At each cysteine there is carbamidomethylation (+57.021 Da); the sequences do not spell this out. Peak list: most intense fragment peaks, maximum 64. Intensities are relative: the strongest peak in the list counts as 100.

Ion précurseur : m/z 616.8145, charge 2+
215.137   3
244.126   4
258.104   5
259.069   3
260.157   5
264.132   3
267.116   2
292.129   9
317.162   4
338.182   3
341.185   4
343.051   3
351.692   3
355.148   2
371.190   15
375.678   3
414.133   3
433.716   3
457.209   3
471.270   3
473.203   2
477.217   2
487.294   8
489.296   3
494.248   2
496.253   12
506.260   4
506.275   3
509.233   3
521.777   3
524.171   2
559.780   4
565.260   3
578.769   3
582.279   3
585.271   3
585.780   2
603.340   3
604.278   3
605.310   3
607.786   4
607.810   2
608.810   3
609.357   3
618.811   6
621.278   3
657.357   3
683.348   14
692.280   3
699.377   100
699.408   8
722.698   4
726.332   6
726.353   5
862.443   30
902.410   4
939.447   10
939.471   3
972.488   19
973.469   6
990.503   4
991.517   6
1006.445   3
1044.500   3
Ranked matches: {"LEQYPDQLAR": "90%"}
PTMs: none
Mass error: -4.3 ppm
Explained intensity: 50%
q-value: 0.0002
From protein: ATP-dependent protease subunit HslV (hslV, Q9A239)
Location: 77-86
Stretches of unproven order: L1-E2, P5-D6, Q7-R10
Explained peaks:
699.377	y6
862.443	y7
972.488	y8-H2O
371.190	b3
292.129	int. QY
487.294	y4
973.469	y8-NH3
990.503	y8
341.185	y6-H2O 2+
215.137	a2
264.132	int. QY-CO
607.810	parent-H2O 2+

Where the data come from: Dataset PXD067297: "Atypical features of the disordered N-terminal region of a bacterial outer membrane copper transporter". Sample from Caulobacter vibrioides NA1000. Sample details: strain: NA1000; medium: PYE. Enzyme used for proteolysis: trypsin. Which instrument? timsTOF Pro.